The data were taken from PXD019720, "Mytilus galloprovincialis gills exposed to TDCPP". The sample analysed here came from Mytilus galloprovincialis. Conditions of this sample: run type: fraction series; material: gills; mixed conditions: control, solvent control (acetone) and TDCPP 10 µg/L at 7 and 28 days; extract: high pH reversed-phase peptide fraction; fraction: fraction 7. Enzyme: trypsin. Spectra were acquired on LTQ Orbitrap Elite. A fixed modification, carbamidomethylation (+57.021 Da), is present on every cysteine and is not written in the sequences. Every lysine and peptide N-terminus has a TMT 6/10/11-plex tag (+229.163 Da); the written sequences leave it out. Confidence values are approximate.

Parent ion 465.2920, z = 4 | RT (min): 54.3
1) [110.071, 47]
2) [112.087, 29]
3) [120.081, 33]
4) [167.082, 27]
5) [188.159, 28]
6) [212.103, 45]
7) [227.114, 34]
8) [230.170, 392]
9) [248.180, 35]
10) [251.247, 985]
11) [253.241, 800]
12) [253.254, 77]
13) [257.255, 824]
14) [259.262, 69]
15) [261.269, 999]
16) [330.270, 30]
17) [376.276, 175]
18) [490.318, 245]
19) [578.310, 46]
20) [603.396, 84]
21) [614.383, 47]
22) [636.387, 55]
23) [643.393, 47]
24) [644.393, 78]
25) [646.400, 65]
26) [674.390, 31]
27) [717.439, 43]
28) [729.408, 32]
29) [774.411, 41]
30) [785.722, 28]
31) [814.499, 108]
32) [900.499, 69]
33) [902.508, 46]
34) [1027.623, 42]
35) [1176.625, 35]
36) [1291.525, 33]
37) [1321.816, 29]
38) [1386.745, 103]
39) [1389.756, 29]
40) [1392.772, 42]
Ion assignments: 376.276: y1 +K, 490.318: y2 +N, 603.396: y3 +I, 717.439: y4 +N, 814.499: y5 +P, 1027.623: b5-NH3, 112.087: imm(R-NH3), 230.170: intact tag
Ranked matches: {"KVDSRPNINK": 0.90}
Mods: only the fixed ones; Error: -0.8 ppm; Intensity explained: 19%; Bond coverage: 5 of 9; Protein: FERM domain-containing protein (MGAL_10B020586, A0A8B6CA82); Protein positions: 373-382; Organism: Mytilus galloprovincialis; Measured neutral mass: 1857.139 Da